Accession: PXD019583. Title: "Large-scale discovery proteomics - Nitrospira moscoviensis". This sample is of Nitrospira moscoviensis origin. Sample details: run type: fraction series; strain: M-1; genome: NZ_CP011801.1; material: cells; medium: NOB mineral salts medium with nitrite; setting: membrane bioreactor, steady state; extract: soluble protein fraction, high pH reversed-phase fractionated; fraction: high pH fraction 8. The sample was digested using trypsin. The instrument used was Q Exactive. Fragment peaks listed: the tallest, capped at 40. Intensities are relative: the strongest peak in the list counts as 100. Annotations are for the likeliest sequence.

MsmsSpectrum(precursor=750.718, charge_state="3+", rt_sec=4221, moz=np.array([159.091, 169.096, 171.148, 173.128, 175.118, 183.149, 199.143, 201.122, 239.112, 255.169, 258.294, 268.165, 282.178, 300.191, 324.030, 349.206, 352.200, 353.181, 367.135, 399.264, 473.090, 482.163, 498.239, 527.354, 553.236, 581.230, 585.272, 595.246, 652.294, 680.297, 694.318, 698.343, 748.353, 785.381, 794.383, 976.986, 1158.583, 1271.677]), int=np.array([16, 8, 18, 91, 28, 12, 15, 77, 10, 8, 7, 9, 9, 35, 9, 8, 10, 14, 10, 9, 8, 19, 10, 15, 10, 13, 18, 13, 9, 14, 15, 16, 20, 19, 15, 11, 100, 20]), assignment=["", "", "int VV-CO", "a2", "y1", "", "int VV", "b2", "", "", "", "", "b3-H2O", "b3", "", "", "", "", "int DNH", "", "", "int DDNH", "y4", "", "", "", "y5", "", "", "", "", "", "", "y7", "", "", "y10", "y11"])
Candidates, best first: {"SLVVVDDNHLPYLSISAHDR": 0.90}
Modifications: none | Chemical formula: C99H156N28O32 | Cleavages seen: 8 of 19 | Observed mass: 2249.132 Da | Stretches of unproven order: S1-L2, V4-H9, P11-L13, S14-I15, A17-D19